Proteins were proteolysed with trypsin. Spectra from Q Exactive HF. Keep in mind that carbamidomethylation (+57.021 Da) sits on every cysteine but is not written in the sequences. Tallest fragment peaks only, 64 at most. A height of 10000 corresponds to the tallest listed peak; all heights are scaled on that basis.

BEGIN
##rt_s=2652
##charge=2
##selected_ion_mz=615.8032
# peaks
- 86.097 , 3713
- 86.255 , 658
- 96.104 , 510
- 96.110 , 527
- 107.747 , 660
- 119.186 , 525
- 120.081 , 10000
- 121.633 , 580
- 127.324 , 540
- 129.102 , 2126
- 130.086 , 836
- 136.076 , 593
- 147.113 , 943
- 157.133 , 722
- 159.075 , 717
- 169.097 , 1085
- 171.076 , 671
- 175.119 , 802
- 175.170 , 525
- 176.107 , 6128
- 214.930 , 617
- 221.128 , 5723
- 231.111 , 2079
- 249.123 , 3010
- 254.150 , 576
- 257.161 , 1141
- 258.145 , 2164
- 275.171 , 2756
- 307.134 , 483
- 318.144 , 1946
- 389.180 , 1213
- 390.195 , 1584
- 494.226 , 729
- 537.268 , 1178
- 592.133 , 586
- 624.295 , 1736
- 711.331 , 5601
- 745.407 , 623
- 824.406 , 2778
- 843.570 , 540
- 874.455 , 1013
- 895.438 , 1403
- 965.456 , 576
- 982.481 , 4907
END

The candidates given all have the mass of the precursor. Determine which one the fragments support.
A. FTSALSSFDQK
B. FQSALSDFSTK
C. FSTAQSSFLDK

FTSALSSFDQK, labeled A.

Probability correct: 99%
Interpreted peaks:
147.113: y1
275.171: y2
390.195: y3
537.268: y4
624.295: y5
711.331: y6
824.406: y7
895.438: y8
982.481: y9
249.123: b2
129.102: y1-18
130.086: y1-17
257.161: y2-18
258.145: y2-17
965.456: y9-17
231.111: b2-18
318.144: b3-18
389.180: b4-18
221.128: a2
159.075: int SA
86.097: imm. L/I
120.081: imm. F